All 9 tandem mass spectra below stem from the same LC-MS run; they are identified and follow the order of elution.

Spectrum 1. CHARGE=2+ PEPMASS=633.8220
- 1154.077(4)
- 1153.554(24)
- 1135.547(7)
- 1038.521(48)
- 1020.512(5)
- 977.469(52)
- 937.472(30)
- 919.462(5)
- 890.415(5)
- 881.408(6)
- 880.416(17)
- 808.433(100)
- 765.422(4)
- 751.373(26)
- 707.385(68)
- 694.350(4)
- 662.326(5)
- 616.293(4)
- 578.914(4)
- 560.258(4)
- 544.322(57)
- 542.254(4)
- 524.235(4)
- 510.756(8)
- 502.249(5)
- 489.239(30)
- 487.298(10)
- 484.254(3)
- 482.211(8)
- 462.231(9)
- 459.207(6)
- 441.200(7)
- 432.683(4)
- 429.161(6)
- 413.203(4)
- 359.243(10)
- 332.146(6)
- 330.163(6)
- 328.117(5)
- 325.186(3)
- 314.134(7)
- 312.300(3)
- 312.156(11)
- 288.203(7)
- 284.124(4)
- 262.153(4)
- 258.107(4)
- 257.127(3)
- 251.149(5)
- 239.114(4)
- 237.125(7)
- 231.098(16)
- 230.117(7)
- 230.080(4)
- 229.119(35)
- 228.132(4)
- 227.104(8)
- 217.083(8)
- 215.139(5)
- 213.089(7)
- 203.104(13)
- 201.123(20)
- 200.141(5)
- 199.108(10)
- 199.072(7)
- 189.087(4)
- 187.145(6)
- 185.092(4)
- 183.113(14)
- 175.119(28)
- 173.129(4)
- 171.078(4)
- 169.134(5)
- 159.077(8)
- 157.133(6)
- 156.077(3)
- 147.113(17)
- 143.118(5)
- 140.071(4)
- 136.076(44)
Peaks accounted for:
175.119 y1
288.203 y2
359.243 y3
487.298 y4
544.322 y5
707.385 y6
808.433 y7
937.472 y8
1038.521 y9
1153.554 y10
229.119 b2
330.163 b3
459.207 b4
560.258 b5
919.462 y8-H2O
1020.512 y9-H2O
510.756 y9-H2O++
1135.547 y10-H2O
312.156 b3-H2O
441.200 b4-H2O
542.254 b5-H2O
201.123 a2
189.087 int DT-CO
199.072 int DT-H2O
203.104 int TE-CO
213.089 int TE-H2O
217.083 int DT
231.098 int TE
257.127 int GQA
314.134 int TET-H2O
332.146 int TET
136.076 imm Y
Interpretation: LDTETYGQALR (confidence 0.99)
PTMs: none | Intensity explained: 63% | Backbone bonds with an ion: 10 of 10 | Precursor neutral mass: 1265.629 Da

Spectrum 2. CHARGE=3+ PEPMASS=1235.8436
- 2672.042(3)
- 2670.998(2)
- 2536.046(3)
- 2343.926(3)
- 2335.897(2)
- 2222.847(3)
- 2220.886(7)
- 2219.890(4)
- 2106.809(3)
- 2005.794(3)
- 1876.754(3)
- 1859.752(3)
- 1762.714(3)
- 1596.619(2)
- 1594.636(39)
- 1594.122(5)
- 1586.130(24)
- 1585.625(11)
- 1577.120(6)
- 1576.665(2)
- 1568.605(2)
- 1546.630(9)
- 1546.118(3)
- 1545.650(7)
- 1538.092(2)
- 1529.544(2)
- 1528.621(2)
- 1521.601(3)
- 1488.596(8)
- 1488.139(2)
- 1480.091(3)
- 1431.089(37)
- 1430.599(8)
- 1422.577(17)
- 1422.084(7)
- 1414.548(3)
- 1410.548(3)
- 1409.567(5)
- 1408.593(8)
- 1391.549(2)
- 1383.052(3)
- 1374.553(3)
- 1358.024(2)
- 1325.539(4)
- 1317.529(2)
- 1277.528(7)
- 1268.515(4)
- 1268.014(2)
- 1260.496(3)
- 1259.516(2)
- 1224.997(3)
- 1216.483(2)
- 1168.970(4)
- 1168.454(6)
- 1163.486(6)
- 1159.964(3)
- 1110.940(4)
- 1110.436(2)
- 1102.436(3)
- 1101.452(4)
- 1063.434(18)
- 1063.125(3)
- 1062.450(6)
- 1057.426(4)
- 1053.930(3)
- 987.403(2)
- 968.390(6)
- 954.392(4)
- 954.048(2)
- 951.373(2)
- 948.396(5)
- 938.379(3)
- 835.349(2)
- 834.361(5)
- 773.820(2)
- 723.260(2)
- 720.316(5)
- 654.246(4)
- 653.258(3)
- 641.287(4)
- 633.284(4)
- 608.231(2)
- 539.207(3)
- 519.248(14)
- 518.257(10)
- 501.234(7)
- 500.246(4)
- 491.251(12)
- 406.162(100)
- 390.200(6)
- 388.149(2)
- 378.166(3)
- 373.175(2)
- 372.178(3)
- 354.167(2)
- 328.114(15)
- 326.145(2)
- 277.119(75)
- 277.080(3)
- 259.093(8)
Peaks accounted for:
390.200 y3
518.257 y4
633.284 y5
720.316 y6
834.361 y7
948.396 y8
1062.450 y9
1163.486 y10
1277.528 y11
1408.593 y12
1545.650 y13
938.379 y16++
2219.890 y19
1110.436 y19++
1268.014 y22++
1430.599 y25++
1594.122 y28++
277.119 b2
406.162 b3
519.248 b4
1057.426 b9
1594.636 b28++
373.175 y3-NH3
500.246 y4-H2O
1259.516 y11-H2O
1260.496 y11-NH3
1391.549 y12-NH3
1528.621 y13-NH3
1101.452 y19-H2O++
1422.084 y25-NH3++
388.149 b3-H2O
501.234 b4-H2O
1585.625 b28-H2O++
1586.130 b28-NH3++
378.166 a3
491.251 a4
259.093 int EE
326.145 int PNN
328.114 int PDD
354.167 int EEI-H2O
372.178 int EEI
539.207 int PDDPN
641.287 int PNNSLD
1110.940 y19++ M+1
1268.515 y22++ M+1
1422.577 y25-NH3++ M+1
2220.886 y19 M+1
Interpretation: FEEIPDDPNNSLDNTENSEHMNTNNNSDQNEK (confidence 0.99)
PTMs: none | Intensity explained: 69% | Backbone bonds with an ion: 19 of 31 | Precursor neutral mass: 3704.509 Da

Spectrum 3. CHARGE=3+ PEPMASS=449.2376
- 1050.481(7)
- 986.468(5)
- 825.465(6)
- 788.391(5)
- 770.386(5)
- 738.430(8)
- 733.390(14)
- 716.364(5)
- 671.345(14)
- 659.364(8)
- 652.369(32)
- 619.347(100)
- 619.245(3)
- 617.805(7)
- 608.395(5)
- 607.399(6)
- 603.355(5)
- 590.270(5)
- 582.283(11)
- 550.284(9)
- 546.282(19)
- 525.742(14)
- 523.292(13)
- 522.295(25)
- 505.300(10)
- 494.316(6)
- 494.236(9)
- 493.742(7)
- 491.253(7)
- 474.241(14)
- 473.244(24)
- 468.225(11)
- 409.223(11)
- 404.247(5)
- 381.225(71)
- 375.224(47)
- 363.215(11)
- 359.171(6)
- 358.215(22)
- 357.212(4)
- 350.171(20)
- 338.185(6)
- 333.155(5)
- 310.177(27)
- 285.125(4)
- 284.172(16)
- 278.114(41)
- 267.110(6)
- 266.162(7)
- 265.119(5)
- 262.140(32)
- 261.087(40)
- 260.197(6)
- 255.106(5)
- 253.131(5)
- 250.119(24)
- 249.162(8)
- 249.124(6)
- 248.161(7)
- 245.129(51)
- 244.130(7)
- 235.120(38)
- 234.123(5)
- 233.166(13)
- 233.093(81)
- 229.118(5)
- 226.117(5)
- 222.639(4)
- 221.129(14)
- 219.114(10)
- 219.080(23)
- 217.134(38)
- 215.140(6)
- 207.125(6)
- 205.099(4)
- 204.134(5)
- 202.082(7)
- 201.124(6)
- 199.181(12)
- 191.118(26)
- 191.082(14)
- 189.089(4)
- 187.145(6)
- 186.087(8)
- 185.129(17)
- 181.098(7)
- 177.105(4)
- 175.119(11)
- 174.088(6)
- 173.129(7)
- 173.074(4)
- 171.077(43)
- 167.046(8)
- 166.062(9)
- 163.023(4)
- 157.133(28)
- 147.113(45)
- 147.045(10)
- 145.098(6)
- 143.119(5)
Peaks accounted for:
147.113 y1
284.172 y2
381.225 y3
191.118 y3++
494.316 y4
607.399 y5
738.430 y6
825.465 y7
219.114 b2
333.155 b3
266.162 y2-H2O
363.215 y3-H2O
Interpretation: FANSTSMLIPHK (confidence 0.90)
PTMs: none | Intensity explained: 15% | Backbone bonds with an ion: 9 of 11 | Precursor neutral mass: 1344.691 Da

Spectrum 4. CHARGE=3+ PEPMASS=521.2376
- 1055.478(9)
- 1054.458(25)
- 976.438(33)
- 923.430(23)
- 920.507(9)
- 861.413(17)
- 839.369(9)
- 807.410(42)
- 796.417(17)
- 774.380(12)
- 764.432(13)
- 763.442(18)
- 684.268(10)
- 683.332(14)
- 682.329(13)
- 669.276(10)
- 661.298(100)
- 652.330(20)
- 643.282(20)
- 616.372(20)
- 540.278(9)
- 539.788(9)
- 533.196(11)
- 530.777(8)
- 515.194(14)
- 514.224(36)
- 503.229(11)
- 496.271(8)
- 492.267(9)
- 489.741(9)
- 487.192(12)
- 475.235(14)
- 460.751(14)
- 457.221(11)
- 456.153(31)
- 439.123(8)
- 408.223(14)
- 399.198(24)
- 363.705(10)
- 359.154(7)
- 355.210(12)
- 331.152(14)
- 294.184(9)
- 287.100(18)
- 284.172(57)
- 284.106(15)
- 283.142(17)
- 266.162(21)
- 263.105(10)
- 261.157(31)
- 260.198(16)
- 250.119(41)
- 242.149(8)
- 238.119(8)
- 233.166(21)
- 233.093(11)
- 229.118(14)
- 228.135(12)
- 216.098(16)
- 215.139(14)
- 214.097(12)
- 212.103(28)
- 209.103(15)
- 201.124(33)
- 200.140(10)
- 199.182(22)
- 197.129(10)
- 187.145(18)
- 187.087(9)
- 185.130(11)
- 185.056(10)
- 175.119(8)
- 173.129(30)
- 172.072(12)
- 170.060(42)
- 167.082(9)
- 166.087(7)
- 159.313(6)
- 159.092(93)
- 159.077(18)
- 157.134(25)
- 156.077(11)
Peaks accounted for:
284.172 y2
399.198 y3
514.224 y4
661.298 y5
331.152 y5++
774.380 y6
861.413 y7
976.438 y8
266.162 y2-H2O
643.282 y5-H2O
284.106 b2-NH3
456.153 b4-NH3
684.268 b6-NH3
287.100 int NGD
159.092 imm W
Interpretation: WNGDIDSIFDDHK (confidence 0.99)
PTMs: none | Intensity explained: 33% | Backbone bonds with an ion: 7 of 12 | Precursor neutral mass: 1560.691 Da

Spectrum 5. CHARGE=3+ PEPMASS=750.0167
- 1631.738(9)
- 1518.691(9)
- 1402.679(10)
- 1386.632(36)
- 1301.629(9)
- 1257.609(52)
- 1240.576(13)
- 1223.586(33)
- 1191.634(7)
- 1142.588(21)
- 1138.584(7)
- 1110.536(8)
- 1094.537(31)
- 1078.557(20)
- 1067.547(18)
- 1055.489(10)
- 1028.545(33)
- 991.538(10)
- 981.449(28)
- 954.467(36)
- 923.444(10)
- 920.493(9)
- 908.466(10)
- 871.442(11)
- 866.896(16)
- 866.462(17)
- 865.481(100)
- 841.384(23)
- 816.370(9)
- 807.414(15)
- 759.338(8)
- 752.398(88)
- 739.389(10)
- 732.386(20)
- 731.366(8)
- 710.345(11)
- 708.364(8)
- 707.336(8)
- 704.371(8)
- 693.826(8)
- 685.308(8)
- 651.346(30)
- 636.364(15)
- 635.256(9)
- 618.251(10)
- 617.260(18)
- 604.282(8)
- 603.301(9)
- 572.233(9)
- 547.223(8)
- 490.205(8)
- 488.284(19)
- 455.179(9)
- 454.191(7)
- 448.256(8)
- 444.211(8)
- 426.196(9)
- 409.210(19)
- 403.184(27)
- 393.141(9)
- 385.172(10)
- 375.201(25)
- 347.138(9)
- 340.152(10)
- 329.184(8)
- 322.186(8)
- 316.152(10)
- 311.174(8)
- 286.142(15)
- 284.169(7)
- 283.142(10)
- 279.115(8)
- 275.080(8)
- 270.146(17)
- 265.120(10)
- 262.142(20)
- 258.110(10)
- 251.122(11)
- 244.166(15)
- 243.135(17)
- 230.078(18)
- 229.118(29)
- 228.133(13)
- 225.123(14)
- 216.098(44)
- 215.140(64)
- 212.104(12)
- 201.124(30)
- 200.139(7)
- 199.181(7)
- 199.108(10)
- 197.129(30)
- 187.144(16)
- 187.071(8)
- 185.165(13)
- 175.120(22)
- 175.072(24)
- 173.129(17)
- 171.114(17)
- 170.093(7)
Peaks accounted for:
262.142 y2
409.210 y3
636.364 y5
981.449 y8
1094.537 y9
1223.586 y10
1386.632 y11
693.826 y11++
759.338 y12++
1631.738 y13
816.370 y13++
866.896 y14++
923.444 y15++
175.072 b2
403.184 b4
731.366 b7
685.308 y11-NH3++
270.146 b3-H2O
385.172 b4-H2O
Interpretation: SSLDITNMYELDDDKVFDK (confidence 0.99)
PTMs: none | Intensity explained: 20% | Backbone bonds with an ion: 12 of 18 | Precursor neutral mass: 2247.028 Da
Probably co-isolated: EIDNYLTYIAER, 2+, precursor 750.38. Ions: y1 175.120, b2 243.135, y3 375.201, y4 488.284, y5 651.346, y6 752.398, y7 865.481, y8 1028.545, y9 1142.588, y10 1257.609

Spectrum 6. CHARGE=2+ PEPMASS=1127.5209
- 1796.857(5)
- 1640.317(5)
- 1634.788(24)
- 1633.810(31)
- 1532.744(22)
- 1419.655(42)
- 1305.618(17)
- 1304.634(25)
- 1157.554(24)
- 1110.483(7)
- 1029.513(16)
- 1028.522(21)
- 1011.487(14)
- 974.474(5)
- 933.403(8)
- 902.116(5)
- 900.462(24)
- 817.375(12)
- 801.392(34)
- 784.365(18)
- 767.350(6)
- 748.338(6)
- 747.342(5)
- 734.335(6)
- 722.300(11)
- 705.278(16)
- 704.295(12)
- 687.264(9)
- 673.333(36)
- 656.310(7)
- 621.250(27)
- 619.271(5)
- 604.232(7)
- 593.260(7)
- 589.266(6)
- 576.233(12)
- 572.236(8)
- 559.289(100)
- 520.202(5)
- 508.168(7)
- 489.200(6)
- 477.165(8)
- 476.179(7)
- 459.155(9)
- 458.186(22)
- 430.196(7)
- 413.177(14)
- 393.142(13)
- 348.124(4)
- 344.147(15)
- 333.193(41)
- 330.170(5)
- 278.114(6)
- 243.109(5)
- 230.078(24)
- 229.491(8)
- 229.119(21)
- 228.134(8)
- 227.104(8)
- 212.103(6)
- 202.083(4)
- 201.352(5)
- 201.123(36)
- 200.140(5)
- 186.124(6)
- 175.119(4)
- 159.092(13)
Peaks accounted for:
333.193 y2
559.289 y4
673.333 y5
801.392 y6
900.462 y7
1028.522 y8
1157.554 y9
1304.634 y10
1419.655 y11
1532.744 y12
1796.857 y14
229.119 b2
344.147 b3
458.186 b4
621.250 b5
722.300 b6
656.310 y5-NH3
784.365 y6-NH3
1011.487 y8-NH3
604.232 b5-NH3
704.295 b6-H2O
705.278 b6-NH3
817.375 b7-H2O
201.123 a2
430.196 a4
593.260 a5
200.140 int QV-CO
202.083 int DN-CO
212.103 int NP
227.104 int PE
228.134 int QV
230.078 int DN
243.109 int QN
278.114 int NY
330.170 int TLD
393.142 int DNY
520.202 int DFEQ
159.092 imm W
Interpretation: DIDNYTLDFEQVQNPEWK (confidence 0.99)
PTMs: none | Intensity explained: 73% | Backbone bonds with an ion: 14 of 17 | Precursor neutral mass: 2253.027 Da

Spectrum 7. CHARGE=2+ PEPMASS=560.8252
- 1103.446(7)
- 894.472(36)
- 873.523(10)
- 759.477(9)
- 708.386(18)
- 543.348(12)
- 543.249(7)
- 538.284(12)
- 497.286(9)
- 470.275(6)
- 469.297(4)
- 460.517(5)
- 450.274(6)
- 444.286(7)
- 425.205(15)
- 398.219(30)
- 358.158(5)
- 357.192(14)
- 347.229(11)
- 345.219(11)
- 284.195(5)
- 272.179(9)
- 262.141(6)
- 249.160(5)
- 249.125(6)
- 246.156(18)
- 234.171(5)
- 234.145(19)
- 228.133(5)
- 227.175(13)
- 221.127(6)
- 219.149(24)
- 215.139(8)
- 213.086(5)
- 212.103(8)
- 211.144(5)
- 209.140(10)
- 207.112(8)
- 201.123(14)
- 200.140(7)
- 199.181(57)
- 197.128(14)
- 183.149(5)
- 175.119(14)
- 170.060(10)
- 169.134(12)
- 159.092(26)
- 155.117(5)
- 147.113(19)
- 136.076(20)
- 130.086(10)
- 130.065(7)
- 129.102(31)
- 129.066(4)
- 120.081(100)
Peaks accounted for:
147.113 y1
262.141 y2
425.205 y3
538.284 y4
708.386 y6
894.472 y7
227.175 b2
470.275 b4
129.102 y1-H2O
130.086 y1-NH3
199.181 a2
284.195 int GII
357.192 int IWG
136.076 imm Y
159.092 imm W
Interpretation: IIWGIIYDK (confidence 0.99)
PTMs: none | Intensity explained: 38% | Backbone bonds with an ion: 7 of 8 | Precursor neutral mass: 1119.636 Da

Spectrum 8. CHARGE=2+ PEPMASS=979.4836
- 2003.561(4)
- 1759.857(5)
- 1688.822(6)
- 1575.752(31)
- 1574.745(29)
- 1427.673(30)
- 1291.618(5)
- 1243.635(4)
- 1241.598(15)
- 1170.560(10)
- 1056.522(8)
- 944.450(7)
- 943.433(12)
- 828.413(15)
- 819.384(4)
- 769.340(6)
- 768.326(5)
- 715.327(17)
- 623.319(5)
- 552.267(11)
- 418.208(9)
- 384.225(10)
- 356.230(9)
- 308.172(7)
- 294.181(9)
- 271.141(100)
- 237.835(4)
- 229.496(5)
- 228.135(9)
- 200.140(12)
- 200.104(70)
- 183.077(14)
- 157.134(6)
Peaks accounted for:
294.181 y2
552.267 y4
715.327 y5
828.413 y6
943.433 y7
1056.522 y8
1170.560 y9
1241.598 y10
1427.673 y12
1574.745 y13
200.104 b2
271.141 b3
384.225 b4
1243.635 b12
183.077 b2-NH3
356.230 a4
200.140 int NL-CO
228.135 int NL
1575.752 y13 M+1
Interpretation: AQAIFGEANLDLYEEFK (confidence 0.99)
PTMs: none | Intensity explained: 84% | Backbone bonds with an ion: 12 of 16 | Precursor neutral mass: 1956.953 Da

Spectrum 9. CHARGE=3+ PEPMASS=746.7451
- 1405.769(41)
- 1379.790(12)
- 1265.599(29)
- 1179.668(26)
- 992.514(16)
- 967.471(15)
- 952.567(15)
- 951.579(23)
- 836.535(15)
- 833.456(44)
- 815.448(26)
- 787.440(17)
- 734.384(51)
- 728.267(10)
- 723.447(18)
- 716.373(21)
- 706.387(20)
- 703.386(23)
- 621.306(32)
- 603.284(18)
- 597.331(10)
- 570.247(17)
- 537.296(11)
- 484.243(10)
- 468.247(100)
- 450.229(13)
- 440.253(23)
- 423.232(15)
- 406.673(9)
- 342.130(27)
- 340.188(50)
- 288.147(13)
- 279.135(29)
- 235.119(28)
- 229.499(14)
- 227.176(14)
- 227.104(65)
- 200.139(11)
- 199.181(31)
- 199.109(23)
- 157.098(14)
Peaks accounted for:
723.447 y6
836.535 y7
951.579 y8
1179.668 y10
1405.769 y12
703.386 y12++
235.119 b2
621.306 b6
734.384 b7
833.456 b8
288.147 b3-H2O
603.284 b6-H2O
716.373 b7-H2O
815.448 b8-H2O
706.387 a7
342.130 int PED
484.243 int PALSD
Interpretation: HPALSDIVPEDIDILNHLVK (confidence 0.90)
PTMs: none | Intensity explained: 44% | Backbone bonds with an ion: 8 of 19 | Precursor neutral mass: 2237.213 Da

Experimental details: Experimental condition: organism: Plasmodium falciparum; strain: NF54; extract: streptavidin pull-down of biotinylated proteins; method: nanoLC-MS/MS Orbitrap Exploris 480 DDA positive mode. Digested with trypsin. Fragmentation by HCD.